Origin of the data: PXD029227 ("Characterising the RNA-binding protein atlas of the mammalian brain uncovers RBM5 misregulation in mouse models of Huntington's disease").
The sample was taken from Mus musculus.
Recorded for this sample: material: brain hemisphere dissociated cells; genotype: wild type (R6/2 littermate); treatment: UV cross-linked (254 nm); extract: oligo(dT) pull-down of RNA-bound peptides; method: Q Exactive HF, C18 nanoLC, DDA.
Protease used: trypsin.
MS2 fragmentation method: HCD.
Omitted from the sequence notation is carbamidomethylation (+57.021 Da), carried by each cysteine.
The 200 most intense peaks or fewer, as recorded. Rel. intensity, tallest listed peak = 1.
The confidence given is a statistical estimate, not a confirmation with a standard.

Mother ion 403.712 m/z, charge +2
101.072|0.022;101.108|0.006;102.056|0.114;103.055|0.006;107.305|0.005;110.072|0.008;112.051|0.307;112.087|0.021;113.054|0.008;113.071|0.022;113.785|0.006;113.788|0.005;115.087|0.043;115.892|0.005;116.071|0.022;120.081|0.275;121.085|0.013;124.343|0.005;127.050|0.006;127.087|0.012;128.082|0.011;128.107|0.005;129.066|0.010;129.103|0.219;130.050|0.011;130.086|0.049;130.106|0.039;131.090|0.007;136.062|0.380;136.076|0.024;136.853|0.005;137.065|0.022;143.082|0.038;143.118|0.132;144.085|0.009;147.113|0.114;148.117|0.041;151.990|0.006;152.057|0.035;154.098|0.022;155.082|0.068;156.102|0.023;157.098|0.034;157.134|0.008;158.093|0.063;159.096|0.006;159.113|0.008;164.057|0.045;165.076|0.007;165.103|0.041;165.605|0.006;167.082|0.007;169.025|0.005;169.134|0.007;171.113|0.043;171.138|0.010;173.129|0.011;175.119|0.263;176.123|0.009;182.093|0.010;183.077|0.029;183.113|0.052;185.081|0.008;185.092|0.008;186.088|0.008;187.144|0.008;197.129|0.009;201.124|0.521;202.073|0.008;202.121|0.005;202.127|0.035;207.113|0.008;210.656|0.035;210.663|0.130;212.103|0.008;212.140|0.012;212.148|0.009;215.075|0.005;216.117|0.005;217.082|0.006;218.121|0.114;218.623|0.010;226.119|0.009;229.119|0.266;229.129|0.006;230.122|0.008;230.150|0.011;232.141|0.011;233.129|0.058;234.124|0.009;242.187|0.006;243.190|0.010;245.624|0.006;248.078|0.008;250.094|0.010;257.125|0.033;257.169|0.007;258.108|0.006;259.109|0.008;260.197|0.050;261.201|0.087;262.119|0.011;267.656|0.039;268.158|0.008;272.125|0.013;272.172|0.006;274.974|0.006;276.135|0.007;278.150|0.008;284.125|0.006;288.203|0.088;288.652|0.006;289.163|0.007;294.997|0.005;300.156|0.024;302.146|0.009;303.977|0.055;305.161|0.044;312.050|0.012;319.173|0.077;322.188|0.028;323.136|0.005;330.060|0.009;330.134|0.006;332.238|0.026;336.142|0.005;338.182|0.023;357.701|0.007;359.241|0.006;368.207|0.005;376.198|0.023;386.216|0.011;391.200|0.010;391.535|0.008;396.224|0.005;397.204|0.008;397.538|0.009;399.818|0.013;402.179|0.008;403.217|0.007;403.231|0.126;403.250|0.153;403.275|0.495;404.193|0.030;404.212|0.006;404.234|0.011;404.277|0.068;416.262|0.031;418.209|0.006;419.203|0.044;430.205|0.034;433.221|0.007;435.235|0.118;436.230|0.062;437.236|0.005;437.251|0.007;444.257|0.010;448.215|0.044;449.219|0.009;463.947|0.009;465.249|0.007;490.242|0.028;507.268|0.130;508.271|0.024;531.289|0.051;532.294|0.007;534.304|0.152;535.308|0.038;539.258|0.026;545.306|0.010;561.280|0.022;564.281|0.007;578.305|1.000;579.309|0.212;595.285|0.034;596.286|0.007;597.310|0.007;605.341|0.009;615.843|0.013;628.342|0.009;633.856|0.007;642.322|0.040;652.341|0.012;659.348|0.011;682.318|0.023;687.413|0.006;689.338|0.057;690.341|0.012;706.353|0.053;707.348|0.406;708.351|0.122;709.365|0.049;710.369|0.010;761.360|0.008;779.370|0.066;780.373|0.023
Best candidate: VEAANFR, 0.99
Mods: none
Molecular formula: C35H55N11O11
Monoisotopic mass: 805.4083 Da
Matched intensity: 44%
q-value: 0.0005
Precursor neutral mass: 805.409 Da
Order taken from the database: none
Annotation:
imm(E)	102.056
imm(R-NH3)	112.087
int AA-CO	115.087
imm(F)	120.081
imm(F) 13C	121.085
int AA	143.082
int AA 13C	144.085
y1-NH3	158.093
y1-NH3 13C	159.096
y1	175.119
y1 13C	176.123
int AN	186.088
a2	201.124
a2 13C	202.127
b2	229.119
b2 13C	230.122
int NF-CO	234.124
y4-NH3++	245.624
int AAN	257.125
int NF	262.119
int EAA	272.125
b3	300.156
y2-NH3	305.161
y2	322.188
int AANF	404.193
y3-NH3	419.203
y3	436.230
y3 13C	437.236
y4-NH3	490.242
y4	507.268
y4 13C	508.271
y5-NH3	561.280
y5	578.305
y5 13C	579.309
y6-H2O	689.338
y6-H2O 13C	690.341
y6	707.348
y6 13C	708.351